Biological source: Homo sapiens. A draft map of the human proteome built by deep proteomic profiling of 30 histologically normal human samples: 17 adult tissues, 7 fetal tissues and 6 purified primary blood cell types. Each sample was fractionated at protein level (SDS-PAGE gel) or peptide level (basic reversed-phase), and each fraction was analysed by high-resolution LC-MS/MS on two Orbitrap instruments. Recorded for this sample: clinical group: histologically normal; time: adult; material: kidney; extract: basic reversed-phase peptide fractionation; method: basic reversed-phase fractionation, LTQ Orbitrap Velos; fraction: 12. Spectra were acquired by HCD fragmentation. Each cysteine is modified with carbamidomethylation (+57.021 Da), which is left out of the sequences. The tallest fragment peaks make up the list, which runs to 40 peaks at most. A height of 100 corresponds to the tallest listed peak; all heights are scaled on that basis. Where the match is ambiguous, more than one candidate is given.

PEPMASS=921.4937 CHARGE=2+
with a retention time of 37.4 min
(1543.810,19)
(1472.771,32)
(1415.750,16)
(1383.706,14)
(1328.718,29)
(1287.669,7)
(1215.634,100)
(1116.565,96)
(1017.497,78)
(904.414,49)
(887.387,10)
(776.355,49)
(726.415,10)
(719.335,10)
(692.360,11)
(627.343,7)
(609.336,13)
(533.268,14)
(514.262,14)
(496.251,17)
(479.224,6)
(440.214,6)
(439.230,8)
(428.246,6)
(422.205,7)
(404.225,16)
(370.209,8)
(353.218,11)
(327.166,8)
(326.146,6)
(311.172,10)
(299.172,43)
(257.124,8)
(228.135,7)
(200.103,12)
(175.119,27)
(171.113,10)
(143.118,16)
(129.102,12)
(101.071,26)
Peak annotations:
* 101.071 = imm Q
* 143.118 = a(2)
* 171.113 = b(2)
* 175.119 = y(1)
* 200.103 = int(QA)
* 228.135 = int(VQ)
* 257.124 = int(QAG)
* 299.172 = b(3)
* 370.209 = b(4)
* 404.225 = y(3)
* 496.251 = b(6)-H2O
* 514.262 = b(6)
* 533.268 = y(4)
* 609.336 = b(7)-H2O
* 627.343 = b(7)
* 719.335 = y(6)
* 726.415 = b(8)
* 776.355 = y(7)
* 887.387 = y(8)-NH3
* 904.414 = y(8)
* 1017.497 = y(9)
* 1116.565 = y(10)
* 1215.634 = y(11)
* 1328.718 = y(12)
* 1415.750 = y(13)
* 1472.771 = y(14)
* 1543.810 = y(15)
Best hit: AVQAGSIVVLQGGEETQR
Confidence: 0.99
Modifications: none; Calculated mass: 1840.9643 Da; Intensity explained: 87%; Cleavages seen: 14 of 17; Organism: Homo sapiens; Order taken from the database: A1-V2, G13-E14, T16-Q17